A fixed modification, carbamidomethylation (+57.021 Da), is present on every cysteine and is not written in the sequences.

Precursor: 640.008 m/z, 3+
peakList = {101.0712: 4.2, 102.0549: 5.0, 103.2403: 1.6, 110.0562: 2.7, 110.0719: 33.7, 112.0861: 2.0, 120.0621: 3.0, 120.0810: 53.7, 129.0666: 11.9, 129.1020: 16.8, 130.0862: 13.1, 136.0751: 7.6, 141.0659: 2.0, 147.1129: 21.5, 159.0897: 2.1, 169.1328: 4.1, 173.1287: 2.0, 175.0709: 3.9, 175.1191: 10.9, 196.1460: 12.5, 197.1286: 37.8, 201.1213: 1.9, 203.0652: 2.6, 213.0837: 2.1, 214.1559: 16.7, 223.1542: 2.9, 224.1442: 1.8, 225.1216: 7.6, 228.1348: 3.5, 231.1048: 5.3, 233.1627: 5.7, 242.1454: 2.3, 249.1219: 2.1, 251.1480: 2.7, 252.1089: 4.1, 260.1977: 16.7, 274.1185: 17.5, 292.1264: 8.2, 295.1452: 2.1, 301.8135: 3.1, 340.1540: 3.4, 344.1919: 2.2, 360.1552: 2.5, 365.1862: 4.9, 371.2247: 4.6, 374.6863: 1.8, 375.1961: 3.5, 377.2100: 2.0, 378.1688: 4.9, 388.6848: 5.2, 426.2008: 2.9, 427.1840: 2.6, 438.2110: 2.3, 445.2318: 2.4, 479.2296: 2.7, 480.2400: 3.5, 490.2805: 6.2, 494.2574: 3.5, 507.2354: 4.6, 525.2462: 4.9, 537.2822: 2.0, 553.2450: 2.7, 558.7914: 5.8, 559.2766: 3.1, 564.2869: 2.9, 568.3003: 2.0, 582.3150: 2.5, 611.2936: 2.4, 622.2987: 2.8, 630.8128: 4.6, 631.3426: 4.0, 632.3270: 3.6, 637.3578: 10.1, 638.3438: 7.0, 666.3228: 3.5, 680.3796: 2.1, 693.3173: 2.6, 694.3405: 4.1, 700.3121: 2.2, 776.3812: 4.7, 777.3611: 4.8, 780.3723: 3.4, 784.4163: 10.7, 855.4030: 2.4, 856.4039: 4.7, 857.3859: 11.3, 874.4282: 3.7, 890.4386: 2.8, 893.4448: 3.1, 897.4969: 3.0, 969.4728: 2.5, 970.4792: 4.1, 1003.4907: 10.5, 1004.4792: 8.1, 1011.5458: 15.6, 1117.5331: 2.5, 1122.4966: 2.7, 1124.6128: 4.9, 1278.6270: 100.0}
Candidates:
1. QIDSVNHLNLFFTELK 0.99
Modified residues: none; Elemental formula: C88H136N22O26; Calculated monoisotopic mass: 1916.9996 Da; Bond coverage: 10 of 15; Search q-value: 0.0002; Precursor neutral mass: 1917.002 Da; Stretches of unproven order: Q1-I2, D3-N6, T13-E14
Marked peaks: 147.11 [y1] | 260.20 [y2] | 490.28 [y4] | 637.36 [y5] | 784.42 [y6] | 897.50 [y7] | 1011.55 [y8] | 1124.61 [y9] | 631.34 [y10^2] | 242.15 [b2] | 129.10 [y1-18] | 130.09 [y1-17] | 371.22 [y3-18] | 225.12 [b2-17] | 340.15 [b3-17] | 426.20 [b4-18] | 427.18 [b4-17] | 776.38 [b7-18] | 777.36 [b7-17] | 388.68 [b7-18^2] | 890.44 [b8-17] | 445.23 [b8-18^2] | 1003.49 [b9-18] | 1004.48 [b9-17] | 1117.53 [b10-17] | 558.79 [b10-18^2] | 559.28 [b10-17^2] | 632.33 [b11-18^2] | 101.07 [a1] | 214.16 [a2] | 175.07 [DS-28 internal] | 203.07 [DS internal] | 223.15 [HL-28 internal] | 249.12 [FT internal] | 251.15 [HL internal] | 365.19 [NHL internal] | 375.20 [NLF internal] | 479.23 [NHLN internal] | 102.05 [Imm-E] | 110.07 [Imm-H] | 120.08 [Imm-F]

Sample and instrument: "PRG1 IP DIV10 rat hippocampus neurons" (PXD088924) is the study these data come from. The sample was sourced from Rattus norvegicus. Sample details: material: primary hippocampal neurons, immunoprecipitate; time: 10 days in vitro. The peptides come from proteins digested with trypsin. Source instrument: Q Exactive HF-X. Processing: isotope clusters collapsed and converted to charge 1; other peaks left as measured.